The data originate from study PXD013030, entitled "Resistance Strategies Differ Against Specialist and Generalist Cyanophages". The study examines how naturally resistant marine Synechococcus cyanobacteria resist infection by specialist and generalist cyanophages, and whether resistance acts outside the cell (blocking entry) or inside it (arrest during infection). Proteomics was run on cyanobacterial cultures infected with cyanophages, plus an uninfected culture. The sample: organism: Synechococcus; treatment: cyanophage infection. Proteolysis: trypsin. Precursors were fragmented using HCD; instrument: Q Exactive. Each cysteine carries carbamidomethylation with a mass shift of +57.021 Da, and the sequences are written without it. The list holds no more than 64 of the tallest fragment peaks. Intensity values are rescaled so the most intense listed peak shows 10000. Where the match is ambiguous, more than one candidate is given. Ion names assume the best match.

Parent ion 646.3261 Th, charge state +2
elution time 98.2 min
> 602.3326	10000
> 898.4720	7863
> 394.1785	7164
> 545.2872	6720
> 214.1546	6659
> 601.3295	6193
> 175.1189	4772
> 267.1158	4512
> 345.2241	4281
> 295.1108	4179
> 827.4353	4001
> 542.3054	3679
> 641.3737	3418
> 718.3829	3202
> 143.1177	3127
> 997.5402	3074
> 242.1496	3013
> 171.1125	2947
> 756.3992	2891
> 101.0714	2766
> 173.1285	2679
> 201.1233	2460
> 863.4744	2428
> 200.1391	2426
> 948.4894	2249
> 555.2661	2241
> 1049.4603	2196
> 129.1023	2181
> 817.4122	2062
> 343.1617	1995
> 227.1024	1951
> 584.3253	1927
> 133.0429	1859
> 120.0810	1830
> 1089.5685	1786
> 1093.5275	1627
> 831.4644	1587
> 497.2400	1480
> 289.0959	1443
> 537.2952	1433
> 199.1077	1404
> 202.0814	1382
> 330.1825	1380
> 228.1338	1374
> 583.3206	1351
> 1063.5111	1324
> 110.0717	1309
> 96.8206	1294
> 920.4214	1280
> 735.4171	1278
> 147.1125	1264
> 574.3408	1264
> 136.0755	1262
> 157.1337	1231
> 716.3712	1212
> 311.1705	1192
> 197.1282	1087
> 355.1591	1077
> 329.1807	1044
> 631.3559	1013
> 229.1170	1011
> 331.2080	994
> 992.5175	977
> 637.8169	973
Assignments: 175.1189 y1 +R | 542.3054 y5 | 641.3737 y6 +V | 756.3992 y7 +D | 827.4353 y8 +A | 898.4720 y9 +A | 997.5402 y10 +V | 295.1108 b2 +M[Oxidation]F | 394.1785 b3 +V | 330.1825 b3-CH4SO | 267.1158 a2 | 637.8169 p-NH3^2+ | 242.1496 int. VAA | 101.0714 imm(Q) | 120.0810 imm(F)
Sequence: M[Oxidation]FVAADVPAQAR - secure
Modifications: oxidation on M1
Elemental formula: C56H90N16O17S
Bonds covered: 7 of 11
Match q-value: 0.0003
Further peaks fit a co-eluting peptide: SNPEQTQALFR [z=2] - 202.0814 b2 | 735.4171 y6 | 863.4744 y7 | 992.5175 y8 | 1089.5685 y9